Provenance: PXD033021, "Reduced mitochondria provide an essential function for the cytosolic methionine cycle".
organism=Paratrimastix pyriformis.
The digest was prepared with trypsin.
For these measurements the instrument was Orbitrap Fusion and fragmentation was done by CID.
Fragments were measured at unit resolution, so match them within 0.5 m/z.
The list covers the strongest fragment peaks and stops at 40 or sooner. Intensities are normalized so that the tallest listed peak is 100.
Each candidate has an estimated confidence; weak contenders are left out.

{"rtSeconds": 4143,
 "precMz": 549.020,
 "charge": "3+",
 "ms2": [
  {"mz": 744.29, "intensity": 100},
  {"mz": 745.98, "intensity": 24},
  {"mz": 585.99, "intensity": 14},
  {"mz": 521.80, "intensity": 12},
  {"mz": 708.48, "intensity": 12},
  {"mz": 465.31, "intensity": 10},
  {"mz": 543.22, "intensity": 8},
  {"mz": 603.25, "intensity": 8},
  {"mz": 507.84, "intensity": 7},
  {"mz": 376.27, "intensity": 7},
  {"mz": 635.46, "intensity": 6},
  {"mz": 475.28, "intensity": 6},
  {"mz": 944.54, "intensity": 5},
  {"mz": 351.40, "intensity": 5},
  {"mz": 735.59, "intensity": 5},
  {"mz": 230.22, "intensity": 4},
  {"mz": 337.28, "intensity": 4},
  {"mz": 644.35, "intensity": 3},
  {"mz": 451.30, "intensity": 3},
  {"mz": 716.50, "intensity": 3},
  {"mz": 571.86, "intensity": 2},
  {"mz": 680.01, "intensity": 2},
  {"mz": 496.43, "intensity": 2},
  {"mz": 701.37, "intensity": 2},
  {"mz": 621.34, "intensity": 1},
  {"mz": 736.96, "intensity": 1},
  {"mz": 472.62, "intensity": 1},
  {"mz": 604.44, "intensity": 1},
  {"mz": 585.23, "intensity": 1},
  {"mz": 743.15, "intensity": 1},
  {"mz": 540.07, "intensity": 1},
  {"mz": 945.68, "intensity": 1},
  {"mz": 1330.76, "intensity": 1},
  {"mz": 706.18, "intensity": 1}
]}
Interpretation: (tmt)-GGK(tmt)PMIQVK(tmt) (secure, 99%)
PTMs: a TMT 6/10/11-plex tag on the N-terminus, a TMT 6/10/11-plex tag on K3 and a TMT 6/10/11-plex tag on K9
Elemental formula: C66[13C]12H136N15[15N]3O17S
Calculated mass: 1644.0365 Da
Backbone bonds with an ion: 5 of 8
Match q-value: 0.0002
Organism: Paratrimastix pyriformis
Observed mass: 1644.038 Da
Order not shown by the fragments: G1-K3, P4-M5
Labelled peaks: 376.27 [y(1)], 475.28 [y(2)], 603.25 [y(3)], 716.50 [y(4)], 944.54 [y(6)], 351.40 [b(3)^2], 465.31 [b(5)^2], 521.80 [b(6)^2], 585.99 [b(7)^2], 635.46 [b(8)^2], 543.22 [parent-18^3], 604.44 [y(3) M+1], 945.68 [y(6) M+1]